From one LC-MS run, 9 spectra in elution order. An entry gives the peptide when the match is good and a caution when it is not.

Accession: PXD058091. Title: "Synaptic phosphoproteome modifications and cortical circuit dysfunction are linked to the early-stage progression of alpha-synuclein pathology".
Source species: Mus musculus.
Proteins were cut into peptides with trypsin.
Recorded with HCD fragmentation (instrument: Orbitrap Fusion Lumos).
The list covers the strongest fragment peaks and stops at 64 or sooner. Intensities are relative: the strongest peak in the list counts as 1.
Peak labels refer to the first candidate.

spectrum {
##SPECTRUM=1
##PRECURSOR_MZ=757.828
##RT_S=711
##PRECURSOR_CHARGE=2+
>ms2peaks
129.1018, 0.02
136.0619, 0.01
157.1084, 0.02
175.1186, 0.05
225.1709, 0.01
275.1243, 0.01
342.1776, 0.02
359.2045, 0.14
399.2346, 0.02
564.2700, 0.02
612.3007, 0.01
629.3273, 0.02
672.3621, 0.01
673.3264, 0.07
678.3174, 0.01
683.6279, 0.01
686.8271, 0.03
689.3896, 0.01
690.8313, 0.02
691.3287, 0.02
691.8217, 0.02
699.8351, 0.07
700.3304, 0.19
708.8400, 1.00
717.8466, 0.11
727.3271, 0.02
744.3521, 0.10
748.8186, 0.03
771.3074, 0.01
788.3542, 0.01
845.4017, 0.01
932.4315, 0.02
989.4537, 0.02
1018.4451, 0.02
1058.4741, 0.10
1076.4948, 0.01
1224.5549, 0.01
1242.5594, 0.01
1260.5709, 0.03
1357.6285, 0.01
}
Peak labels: y1-H2O 157.1084; y1 175.1186; y3-NH3 342.1776; y3 359.2045; b3 399.2346; b5-NH3 612.3007; b5 629.3273; y7-H3PO4 673.3264; p-H3PO4²⁺ 708.8400; b6-NH3 727.3271; b6 744.3521; p-H2O²⁺ 748.8186; y7 771.3074; y8-H3PO4 788.3542; b7 845.4017; b8 932.4315; b9 989.4537; y10-H3PO4 1018.4451; b10-H3PO4 1058.4741; b12-H3PO4 1242.5594; y12-H3PO4 1260.5709
Proposed sequence: RLETEDTSGS[Phospho]PSR - high

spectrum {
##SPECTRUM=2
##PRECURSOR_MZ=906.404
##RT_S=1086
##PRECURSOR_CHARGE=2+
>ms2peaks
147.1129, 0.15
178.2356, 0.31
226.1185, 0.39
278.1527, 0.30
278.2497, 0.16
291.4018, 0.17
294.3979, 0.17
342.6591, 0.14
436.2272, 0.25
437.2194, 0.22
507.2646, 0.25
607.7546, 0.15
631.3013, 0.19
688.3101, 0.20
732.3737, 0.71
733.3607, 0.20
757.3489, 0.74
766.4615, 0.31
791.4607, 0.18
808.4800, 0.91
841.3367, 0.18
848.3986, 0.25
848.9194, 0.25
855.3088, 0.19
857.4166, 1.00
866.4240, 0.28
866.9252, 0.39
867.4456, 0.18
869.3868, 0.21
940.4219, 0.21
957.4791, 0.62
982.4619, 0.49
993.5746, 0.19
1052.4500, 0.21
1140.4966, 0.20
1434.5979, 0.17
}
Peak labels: y1 147.1129; internal PQ 226.1185; y2 278.1527; y4 436.2272; y5 507.2646; y7 732.3737; b7-H3PO4 757.3489; y16-NH3²⁺ 841.3367; b7 855.3088; p-H3PO4²⁺ 857.4166; y10 957.4791; b10-H3PO4 982.4619
Proposed sequence: LSSERDS[Phospho]PGAPQAGTMK - low / LS[Phospho]SERDSPGAPQAGTMK - very low / LSS[Phospho]ERDSPGAPQAGTMK - very low
The fragments leave the site open.

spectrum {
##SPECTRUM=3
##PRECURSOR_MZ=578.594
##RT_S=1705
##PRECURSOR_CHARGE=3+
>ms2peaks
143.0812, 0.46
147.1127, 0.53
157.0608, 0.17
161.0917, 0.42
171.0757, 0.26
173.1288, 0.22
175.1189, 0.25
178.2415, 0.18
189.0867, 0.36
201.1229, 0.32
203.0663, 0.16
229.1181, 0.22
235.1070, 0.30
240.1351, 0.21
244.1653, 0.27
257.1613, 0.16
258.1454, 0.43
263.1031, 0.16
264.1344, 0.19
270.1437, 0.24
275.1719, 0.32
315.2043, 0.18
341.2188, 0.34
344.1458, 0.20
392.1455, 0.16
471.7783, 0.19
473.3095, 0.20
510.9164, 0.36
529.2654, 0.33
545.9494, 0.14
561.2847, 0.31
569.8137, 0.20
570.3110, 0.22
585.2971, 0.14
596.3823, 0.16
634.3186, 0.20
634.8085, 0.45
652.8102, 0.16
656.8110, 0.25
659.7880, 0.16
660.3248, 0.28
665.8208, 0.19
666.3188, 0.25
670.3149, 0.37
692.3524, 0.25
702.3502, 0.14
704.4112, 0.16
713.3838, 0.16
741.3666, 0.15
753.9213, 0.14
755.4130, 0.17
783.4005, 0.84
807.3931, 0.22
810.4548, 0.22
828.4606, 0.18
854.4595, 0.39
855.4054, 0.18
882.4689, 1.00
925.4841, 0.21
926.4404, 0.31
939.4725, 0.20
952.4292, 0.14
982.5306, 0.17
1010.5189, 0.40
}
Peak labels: y1 147.1127; a2 161.0917; b2-H2O 171.0757; b2 189.0867; b3-H2O 270.1437; y4 473.3095; y6 741.3666; y8-H3PO4 828.4606; y7 855.4054; y8 926.4404
Proposed sequence: STVEDFEANTS[Phospho]PTKK - medium / STVEDFEANT[Phospho]SPTKK - very low
The fragments leave the site open.

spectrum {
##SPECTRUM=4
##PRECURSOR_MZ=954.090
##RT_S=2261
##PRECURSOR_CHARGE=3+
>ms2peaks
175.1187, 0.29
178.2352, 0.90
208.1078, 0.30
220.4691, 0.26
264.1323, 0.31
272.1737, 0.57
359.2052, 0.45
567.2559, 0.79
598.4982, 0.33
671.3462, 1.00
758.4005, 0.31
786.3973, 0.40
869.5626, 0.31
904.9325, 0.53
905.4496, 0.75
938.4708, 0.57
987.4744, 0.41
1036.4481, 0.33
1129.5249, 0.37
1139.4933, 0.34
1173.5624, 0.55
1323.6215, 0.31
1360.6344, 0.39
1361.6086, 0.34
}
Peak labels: y1 175.1187; y2 272.1737; y3 359.2052; y10²⁺ 567.2559; y6 671.3462; a7 758.4005; b7 786.3973; y9-H3PO4 938.4708; b9 987.4744; y9 1036.4481; b13 1360.6344
Proposed sequence: KQAEDTISNASSQLSS[Phospho]PPTS[Phospho]PQSSPR - low / KQAEDTISNASSQLS[Phospho]SPPTS[Phospho]PQSSPR - very low / KQAEDTISNASSQLSS[Phospho]PPT[Phospho]SPQSSPR - very low
The fragments leave the site open.

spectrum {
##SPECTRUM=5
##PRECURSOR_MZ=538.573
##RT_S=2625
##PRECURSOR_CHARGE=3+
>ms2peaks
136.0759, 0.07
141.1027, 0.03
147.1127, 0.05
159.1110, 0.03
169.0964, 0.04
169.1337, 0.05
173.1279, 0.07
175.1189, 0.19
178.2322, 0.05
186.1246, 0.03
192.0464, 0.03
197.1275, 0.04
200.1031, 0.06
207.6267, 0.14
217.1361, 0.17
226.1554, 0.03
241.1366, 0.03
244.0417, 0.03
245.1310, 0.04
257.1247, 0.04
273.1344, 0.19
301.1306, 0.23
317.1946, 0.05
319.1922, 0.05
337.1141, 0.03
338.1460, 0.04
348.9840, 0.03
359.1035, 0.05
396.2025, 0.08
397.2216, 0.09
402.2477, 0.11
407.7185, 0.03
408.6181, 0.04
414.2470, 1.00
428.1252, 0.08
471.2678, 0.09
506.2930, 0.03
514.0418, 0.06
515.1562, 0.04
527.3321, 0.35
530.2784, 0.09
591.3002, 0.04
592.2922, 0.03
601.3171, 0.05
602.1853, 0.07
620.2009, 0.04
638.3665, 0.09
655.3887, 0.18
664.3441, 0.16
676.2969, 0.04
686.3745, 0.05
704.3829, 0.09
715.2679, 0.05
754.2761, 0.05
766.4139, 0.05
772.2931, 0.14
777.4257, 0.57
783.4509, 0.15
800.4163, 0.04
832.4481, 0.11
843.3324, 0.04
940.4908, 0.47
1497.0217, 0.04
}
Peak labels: y1 175.1189; y4²⁺ 207.6267; internal GAQ 257.1247; y3 317.1946; y4-NH3 397.2216; y4 414.2470; y5 527.3321; b6-H3PO4 620.2009; y6-NH3 638.3665; y6 655.3887; y8-NH3 766.4139; y8 783.4509
Proposed sequence: S[Phospho]SSC[Carbamidomethyl]ESLGAQLPAAR - very low / SSSC[Carbamidomethyl]ES[Phospho]LGAQLPAAR - very low / SS[Phospho]SC[Carbamidomethyl]ESLGAQLPAAR - very low / SSS[Phospho]C[Carbamidomethyl]ESLGAQLPAAR - very low
The fragments leave the site open.
Likely interfering peptide: HYLFDVQR/2 at m/z 539.28, with b2 301.1306; y3 402.2477; y5 664.3441; y6 777.4257; y7 940.4908

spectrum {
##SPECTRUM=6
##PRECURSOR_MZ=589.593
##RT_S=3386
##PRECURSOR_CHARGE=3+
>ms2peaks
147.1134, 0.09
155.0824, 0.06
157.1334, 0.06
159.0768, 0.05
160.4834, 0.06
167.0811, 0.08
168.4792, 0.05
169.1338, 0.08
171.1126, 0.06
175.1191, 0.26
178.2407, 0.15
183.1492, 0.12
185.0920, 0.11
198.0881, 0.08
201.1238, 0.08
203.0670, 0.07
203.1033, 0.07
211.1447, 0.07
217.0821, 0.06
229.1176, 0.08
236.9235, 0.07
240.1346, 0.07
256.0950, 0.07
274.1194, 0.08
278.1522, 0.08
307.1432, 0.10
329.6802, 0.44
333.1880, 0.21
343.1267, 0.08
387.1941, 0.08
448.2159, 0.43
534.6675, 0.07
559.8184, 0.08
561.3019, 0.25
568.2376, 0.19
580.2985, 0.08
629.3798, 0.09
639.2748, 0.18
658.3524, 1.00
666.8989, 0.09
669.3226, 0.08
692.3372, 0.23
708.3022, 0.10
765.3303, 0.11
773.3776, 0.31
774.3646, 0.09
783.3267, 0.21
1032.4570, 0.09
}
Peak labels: internal PG 155.0824; internal SA 159.0768; internal GL 171.1126; y1 175.1191; internal PL-CO 183.1492; internal LD-CO 201.1238; b2 203.0670; internal PL 211.1447; internal LD 229.1176; b3-H2O 256.0950; y6²⁺ 329.6802; y3 333.1880; b4-H3PO4 343.1267; y7²⁺ 387.1941; y4 448.2159; y5 561.3019; b7-H3PO4 568.2376; b8-H3PO4 639.2748; y6 658.3524; y7 773.3776; b10-H3PO4 783.3267
Proposed sequence: DSAS[Phospho]PGAASGLDPLDSAR - fairly high

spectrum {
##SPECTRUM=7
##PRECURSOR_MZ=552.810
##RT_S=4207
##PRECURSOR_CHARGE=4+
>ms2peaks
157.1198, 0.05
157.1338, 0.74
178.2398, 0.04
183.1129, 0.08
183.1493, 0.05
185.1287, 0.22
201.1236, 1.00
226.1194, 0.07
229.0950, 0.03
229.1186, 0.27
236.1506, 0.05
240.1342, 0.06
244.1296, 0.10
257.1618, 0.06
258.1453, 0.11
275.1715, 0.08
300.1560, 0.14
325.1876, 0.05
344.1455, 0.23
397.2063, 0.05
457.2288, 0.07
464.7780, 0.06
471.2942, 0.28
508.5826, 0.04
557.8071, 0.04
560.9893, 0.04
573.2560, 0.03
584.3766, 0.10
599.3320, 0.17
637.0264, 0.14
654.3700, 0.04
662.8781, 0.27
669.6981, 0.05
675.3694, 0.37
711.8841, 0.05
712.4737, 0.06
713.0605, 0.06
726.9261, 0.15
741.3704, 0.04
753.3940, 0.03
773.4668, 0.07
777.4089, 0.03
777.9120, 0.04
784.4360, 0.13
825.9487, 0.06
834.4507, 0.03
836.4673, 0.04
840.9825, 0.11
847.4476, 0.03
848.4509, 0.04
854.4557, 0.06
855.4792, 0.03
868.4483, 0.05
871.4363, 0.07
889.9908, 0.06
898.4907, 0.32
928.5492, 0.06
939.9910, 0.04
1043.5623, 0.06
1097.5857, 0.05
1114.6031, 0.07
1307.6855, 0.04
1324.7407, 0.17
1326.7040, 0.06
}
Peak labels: a2 157.1338; b2 185.1287; internal LD-CO 201.1236; internal LD 229.1186; y4²⁺ 236.1506; internal DK 244.1296; y2-H2O 257.1618; y2-NH3 258.1453; y2 275.1715; b3 300.1560; internal PVQ 325.1876; internal DID 344.1455; internal PLAD 397.2063; internal LDID 457.2288; y8²⁺ 464.7780; y4 471.2942; y10²⁺ 557.8071; y15³⁺ 560.9893; y5 584.3766; y16³⁺ 599.3320; y17³⁺ 637.0264; y12-NH3²⁺ 654.3700; y12²⁺ 662.8781; y18³⁺ 675.3694; y6 712.4737; y19³⁺ 713.0605; y13²⁺ 726.9261; y14²⁺ 784.4360; y15²⁺ 840.9825; y16-NH3²⁺ 889.9908; y16²⁺ 898.4907; y8 928.5492; y9 1043.5623; y10-NH3 1097.5857; y10 1114.6031; y12 1324.7407
Proposed sequence: ALDIDLDKPLADSEKLPVQK - high

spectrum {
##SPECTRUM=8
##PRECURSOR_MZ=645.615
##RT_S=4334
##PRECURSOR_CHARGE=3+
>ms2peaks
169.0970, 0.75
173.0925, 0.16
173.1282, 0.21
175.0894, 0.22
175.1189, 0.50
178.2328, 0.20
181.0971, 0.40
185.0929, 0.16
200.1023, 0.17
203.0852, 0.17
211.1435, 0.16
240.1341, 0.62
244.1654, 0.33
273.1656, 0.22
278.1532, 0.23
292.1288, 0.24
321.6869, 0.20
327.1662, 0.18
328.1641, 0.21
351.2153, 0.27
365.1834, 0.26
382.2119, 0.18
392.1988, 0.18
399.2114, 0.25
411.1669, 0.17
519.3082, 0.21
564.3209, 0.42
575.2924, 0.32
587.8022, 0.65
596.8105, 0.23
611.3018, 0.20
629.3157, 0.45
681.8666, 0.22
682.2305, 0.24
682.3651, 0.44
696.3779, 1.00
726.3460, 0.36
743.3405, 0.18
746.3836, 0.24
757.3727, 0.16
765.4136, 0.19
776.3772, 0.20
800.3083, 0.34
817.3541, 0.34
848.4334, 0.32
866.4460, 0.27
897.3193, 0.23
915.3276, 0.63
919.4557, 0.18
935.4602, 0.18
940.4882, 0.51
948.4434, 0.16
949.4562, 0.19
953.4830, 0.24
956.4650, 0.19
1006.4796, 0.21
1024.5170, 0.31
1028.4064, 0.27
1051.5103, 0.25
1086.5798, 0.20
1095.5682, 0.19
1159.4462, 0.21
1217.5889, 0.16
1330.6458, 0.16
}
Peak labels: a2 175.0894; b2 203.0852; y2 244.1654; internal AQQ 328.1641; internal FML 392.1988; y3 411.1669; b6-H2O 611.3018; b6 629.3157; y5-NH3 682.2305; b7 776.3772; y6 800.3083; y7-H3PO4 817.3541; y7-H2O 897.3193; y7 915.3276; y8 1028.4064; y9 1159.4462
Proposed sequence: AMAQQVFMLDTQC[Carbamidomethyl]S[Phospho]PK - high

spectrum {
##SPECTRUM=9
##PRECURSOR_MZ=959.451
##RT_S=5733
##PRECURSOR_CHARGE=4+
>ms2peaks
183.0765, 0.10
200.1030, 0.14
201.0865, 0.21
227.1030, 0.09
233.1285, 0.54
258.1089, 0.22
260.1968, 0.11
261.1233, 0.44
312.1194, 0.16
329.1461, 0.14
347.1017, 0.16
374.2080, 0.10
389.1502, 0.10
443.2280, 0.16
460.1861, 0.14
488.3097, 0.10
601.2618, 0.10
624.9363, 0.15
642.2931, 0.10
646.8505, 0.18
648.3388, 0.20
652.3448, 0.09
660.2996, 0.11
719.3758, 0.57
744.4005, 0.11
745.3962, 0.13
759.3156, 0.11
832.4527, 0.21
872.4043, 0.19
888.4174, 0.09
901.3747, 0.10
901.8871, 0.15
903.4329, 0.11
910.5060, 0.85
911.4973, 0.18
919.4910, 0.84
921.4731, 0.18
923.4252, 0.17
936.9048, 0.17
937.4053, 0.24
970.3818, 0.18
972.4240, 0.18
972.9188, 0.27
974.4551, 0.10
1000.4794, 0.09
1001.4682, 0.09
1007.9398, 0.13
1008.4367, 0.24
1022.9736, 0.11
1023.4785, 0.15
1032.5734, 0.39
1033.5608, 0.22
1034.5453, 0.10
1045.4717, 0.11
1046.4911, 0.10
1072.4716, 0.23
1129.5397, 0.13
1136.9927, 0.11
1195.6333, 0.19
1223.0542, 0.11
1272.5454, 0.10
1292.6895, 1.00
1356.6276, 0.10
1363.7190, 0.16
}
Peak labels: internal EA-H2O 183.0765; internal AQ 200.1030; internal EA 201.0865; internal EP 227.1030; internal PY-CO 233.1285; internal QE 258.1089; y2 260.1968; internal PY 261.1233; internal AQE 329.1461; internal AC[Carbamidomethyl]D 347.1017; internal PYI 374.2080; internal C[Carbamidomethyl]DL 389.1502; internal IAC[Carbamidomethyl]D 460.1861; y4 488.3097; b15³⁺ 601.2618; b16³⁺ 624.9363; y11²⁺ 646.8505; y5 648.3388; y6 719.3758; b7-H3PO4 759.3156; y7 832.4527; b8-H3PO4 872.4043; b15²⁺ 901.3747; y8 919.4910; b17-H3PO4²⁺ 923.4252; b16²⁺ 936.9048; b16²⁺ 13C 937.4053; b8 970.3818; b17²⁺ 972.4240; b17²⁺ 13C 972.9188; b9-H3PO4 1000.4794; b18²⁺ 1007.9398; b18²⁺ 13C 1008.4367; b19-H3PO4²⁺ 1022.9736; b19-H3PO4²⁺ 13C 1023.4785; y9 1032.5734; b10-H3PO4 1129.5397; y10 1195.6333; b23-H3PO4²⁺ 1223.0542; y11 1292.6895; y12 1363.7190
Proposed sequence: TSDS[Phospho]KEEIKEPESFNAAAQEAEAPYISIAC[Carbamidomethyl]DLIK - low / TS[Phospho]DSKEEIKEPESFNAAAQEAEAPYISIAC[Carbamidomethyl]DLIK - very low / T[Phospho]SDSKEEIKEPESFNAAAQEAEAPYISIAC[Carbamidomethyl]DLIK - very low
The fragments leave the site open.